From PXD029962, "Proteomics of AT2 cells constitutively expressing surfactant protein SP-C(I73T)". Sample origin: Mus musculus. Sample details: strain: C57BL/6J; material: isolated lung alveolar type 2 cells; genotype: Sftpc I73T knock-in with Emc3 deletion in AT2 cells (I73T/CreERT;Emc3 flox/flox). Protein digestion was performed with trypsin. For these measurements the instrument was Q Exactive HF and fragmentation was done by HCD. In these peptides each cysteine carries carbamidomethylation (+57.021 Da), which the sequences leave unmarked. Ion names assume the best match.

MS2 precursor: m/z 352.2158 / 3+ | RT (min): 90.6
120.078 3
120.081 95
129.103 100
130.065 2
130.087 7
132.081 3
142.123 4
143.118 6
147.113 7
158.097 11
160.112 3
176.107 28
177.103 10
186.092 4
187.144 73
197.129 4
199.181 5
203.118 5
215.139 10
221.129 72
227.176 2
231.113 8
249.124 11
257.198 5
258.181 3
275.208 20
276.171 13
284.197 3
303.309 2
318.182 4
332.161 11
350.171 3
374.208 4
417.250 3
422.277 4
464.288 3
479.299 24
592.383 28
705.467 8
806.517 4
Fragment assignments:
| m/z | ion |
|---|---|
| 147.11 | y1 +K |
| 275.21 | y2 +K |
| 422.28 | y3 +F |
| 479.30 | y4 +G |
| 592.38 | y5 +L |
| 705.47 | y6 +L |
| 806.52 | y7 +T |
| 249.12 | b2 +TF |
| 350.17 | b3 +T |
| 129.10 | y1-H2O |
| 130.09 | y1-NH3 |
| 257.20 | y2-H2O |
| 258.18 | y2-NH3 |
| 231.11 | b2-H2O |
| 332.16 | b3-H2O |
| 221.13 | a2 |
| 187.14 | internal-TL-CO |
| 197.13 | internal-TL-H2O |
| 199.18 | internal-LL-CO |
| 215.14 | internal-TL |
| 227.18 | internal-LL |
| 276.17 | internal-FK |
| 284.20 | internal-LLG |
| 318.18 | internal-LGF |
| 120.08 | immonium F |
Top hit: TFTLLGFKK, probability 0.99
Modified residues: none
Chemical formula: C52H83N11O12
Monoisotopic mass: 1053.6223 Da
Intensity explained: 85%
Backbone bonds with an ion: 7 of 8
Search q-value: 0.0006
Protein: Unconventional myosin-Va (Myo5c, E9Q1F5)
Residues: 309-317
Species: Mus musculus
Stretches of unproven order: T1-F2